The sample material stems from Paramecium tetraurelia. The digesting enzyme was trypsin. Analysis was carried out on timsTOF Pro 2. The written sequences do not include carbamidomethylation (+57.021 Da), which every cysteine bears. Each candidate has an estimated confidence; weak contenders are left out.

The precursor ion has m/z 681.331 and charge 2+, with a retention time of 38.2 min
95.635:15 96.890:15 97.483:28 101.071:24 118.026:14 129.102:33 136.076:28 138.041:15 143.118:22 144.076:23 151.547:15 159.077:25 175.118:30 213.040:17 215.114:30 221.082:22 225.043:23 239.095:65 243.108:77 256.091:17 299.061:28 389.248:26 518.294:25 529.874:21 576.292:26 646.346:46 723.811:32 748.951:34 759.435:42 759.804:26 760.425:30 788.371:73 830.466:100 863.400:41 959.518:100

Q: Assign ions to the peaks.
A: 175.118 [y1]; 389.248 [y3]; 518.294 [y4]; 646.346 [y5]; 759.435 [y6]; 830.466 [y7]; 959.518 [y8]; 159.077 [b2]; 256.091 [b3-H2O]; 101.071 [immonium Q]

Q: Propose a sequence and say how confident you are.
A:
* ASDEEALQETIR 0.99